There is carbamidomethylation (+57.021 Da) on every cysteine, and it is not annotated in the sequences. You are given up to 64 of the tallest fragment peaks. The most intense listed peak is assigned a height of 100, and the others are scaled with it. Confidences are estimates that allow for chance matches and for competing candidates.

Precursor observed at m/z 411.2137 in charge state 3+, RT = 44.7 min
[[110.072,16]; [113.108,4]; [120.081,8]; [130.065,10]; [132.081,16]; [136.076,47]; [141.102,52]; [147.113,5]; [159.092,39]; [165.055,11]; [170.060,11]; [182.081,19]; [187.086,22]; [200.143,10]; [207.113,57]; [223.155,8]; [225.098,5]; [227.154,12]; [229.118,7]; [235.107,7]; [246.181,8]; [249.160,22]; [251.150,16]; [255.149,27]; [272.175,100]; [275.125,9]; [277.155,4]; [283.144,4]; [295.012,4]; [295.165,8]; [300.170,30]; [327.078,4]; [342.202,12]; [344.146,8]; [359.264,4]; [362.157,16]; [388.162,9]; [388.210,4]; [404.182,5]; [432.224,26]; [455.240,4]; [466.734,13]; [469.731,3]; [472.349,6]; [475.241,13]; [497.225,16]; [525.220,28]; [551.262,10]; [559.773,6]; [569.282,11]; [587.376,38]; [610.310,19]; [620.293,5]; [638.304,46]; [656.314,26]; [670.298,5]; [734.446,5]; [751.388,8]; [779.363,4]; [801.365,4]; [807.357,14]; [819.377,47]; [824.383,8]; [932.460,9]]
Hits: {"LWIYSHHIY": "99%"}
Mods: none | Formula: C62H82N14O13 | Matched intensity: 55% | Measured neutral mass: 1230.619 Da | Residues whose order the peaks leave open: none
Marked peaks:
m/z 110.072: imm H
m/z 136.076: imm Y
m/z 159.092: imm W
m/z 182.081: y1
m/z 223.155: HI-CO internal
m/z 225.098: SH internal
m/z 251.150: HI internal
m/z 272.175: a2
m/z 275.125: HH internal
m/z 277.155: y2-H2O
m/z 295.165: y2
m/z 300.170: b2
m/z 344.146: SHH-H2O internal
m/z 362.157: SHH internal
m/z 388.162: YSH internal
m/z 388.210: HHI internal
m/z 432.224: y3
m/z 466.734: y7++
m/z 475.241: SHHI internal
m/z 525.220: YSHH internal
m/z 559.773: y8++
m/z 569.282: y4
m/z 638.304: y5-H2O
m/z 656.314: y5
m/z 801.365: y6-H2O
m/z 819.377: y6
m/z 932.460: y7

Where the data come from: Taxonomy: Homo sapiens. Fragmentation by HCD.